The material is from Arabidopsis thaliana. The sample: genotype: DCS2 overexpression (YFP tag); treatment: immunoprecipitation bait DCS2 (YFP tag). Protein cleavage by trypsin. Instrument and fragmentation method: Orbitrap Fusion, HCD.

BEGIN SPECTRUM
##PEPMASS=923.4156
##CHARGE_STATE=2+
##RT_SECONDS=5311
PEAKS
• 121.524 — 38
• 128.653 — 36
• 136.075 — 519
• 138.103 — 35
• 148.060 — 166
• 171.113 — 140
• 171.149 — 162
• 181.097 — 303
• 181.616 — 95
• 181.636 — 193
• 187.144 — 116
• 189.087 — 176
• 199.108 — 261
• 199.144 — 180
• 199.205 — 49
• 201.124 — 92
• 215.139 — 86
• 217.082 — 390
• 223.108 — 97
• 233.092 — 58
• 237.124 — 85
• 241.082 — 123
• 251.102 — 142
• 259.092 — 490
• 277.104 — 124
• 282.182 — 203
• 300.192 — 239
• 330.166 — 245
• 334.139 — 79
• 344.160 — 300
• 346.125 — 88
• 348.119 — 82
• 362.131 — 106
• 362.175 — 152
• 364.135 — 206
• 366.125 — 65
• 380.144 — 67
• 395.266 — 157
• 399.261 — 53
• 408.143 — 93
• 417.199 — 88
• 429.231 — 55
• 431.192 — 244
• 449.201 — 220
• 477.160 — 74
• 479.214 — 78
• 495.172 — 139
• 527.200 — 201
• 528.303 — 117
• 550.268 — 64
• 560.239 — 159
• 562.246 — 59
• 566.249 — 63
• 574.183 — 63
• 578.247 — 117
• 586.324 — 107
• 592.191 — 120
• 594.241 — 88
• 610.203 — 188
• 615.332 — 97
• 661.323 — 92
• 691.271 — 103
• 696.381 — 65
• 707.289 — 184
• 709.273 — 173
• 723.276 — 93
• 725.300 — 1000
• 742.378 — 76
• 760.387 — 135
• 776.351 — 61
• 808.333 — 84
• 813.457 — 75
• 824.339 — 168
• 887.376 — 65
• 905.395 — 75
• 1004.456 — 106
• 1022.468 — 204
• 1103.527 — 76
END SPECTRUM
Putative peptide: VVTIDSYEDVPTYSEE - 99%
Modified residues: none
Calculated mass: 1844.8204 Da
Precursor error: -2.0 ppm
Share of listed intensity explained: 66%
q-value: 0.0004
Cleavage: one end was not made by the enzyme
Stretches of unproven order: I4-D5, Y7-D9, P11-T12
Fragment ions:
148.060	y1
277.104	y2
364.135	y3
527.200	y4
725.300	y6
199.144	b2
300.192	b3
528.303	b5
615.332	b6
1022.468	b9
259.092	y2-H2O
346.125	y3-H2O
707.289	y6-H2O
282.182	b3-H2O
395.266	b4-H2O
760.387	b7-H2O
1004.456	b9-H2O
1103.527	b10-H2O
171.149	a2
171.113	internal-PT-CO
181.097	internal-PT-H2O
187.144	internal-TI-CO
189.087	internal-SE-CO
199.108	internal-PT
201.124	internal-VT
215.139	internal-TI
217.082	internal-SE
223.108	internal-SY-CO
233.092	internal-SY-H2O
251.102	internal-SY
330.166	internal-TID
380.144	internal-SYE
408.143	internal-YED
417.199	internal-TIDS
449.201	internal-PTYS
479.214	internal-IDSY
495.172	internal-DSYE
578.247	internal-PTYSE
136.075	imm(Y)